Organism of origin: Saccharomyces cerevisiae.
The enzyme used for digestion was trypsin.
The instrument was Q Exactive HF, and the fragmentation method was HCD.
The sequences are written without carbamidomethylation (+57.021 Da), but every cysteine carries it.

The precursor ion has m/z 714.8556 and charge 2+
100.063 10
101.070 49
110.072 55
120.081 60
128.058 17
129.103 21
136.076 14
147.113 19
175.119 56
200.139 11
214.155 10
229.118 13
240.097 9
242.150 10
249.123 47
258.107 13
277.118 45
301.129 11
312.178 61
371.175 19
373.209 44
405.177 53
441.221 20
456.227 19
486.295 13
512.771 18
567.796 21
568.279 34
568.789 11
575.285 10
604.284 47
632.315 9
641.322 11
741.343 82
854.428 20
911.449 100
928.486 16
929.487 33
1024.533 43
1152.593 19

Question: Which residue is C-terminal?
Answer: R, arginine.

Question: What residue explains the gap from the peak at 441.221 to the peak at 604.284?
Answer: Gap 163.063: tyrosine (Y), residue mass 163.063.

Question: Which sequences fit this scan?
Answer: FEQLGIHYEHR, firm

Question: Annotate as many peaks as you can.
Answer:
175.119  y1
312.178  y2
441.221  y3
604.284  y4
741.343  y5
371.175  y5 2+
854.428  y6
911.449  y7
456.227  y7 2+
1024.533  y8
512.771  y8 2+
1152.593  y9
641.322  y10 2+
277.118  b2
405.177  b3
575.285  b5
567.796  y9-H2O 2+
632.315  y10-H2O 2+
249.123  a2
214.155  internal QL-CO
240.097  internal EQ-H2O
242.150  internal QL
258.107  internal EQ
301.129  internal HY
101.070  imm(Q)
110.072  imm(H)
120.081  imm(F)
136.076  imm(Y)

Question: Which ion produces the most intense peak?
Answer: What appears at m/z 911.449 is y7, namely the last 7 residues (GIHYEHR), charge 1+.